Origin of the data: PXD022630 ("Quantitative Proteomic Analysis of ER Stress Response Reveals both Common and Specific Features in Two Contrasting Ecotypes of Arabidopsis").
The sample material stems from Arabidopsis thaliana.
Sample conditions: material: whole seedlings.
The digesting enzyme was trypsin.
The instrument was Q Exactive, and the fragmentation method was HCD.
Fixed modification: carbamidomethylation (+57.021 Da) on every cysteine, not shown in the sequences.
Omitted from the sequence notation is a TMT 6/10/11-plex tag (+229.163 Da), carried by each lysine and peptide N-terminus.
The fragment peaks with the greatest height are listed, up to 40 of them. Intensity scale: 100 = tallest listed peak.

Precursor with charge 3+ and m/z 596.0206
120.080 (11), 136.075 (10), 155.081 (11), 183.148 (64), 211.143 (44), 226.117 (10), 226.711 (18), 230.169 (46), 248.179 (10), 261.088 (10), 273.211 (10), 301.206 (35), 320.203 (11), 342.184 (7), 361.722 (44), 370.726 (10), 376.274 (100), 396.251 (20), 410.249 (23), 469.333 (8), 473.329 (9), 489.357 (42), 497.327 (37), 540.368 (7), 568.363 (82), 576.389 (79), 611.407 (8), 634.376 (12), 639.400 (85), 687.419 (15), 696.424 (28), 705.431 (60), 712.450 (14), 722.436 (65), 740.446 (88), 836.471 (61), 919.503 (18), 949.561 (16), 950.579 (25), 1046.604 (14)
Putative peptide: APVAATPLMESLK (99%)
Calculated mass: 1785.0476 Da
Intensity explained: 81%
Backbone bonds with an ion: 11 of 12
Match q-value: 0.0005
Termini: one end was not made by the enzyme
Residues the ladder does not order: P2-V3
Assignments: 376.274: y1 | 740.446: b6 | 639.400: b5 | 568.363: b4 | 576.389: y3 | 722.436: b6-H2O | 183.148: internal PL-CO | 836.471: y5 | 705.431: y4 | 230.169: tag ion | 211.143: internal PL | 489.357: y2 | 497.327: b3 | 301.206: b1 | 950.579: b8 | 949.561: y6 | 687.419: y4-H2O | 1046.604: y7 | 712.450: a6 | 273.211: a1 | 261.088: internal ME | 469.333: a3 | 611.407: a5 | 342.184: internal PLM | 540.368: a4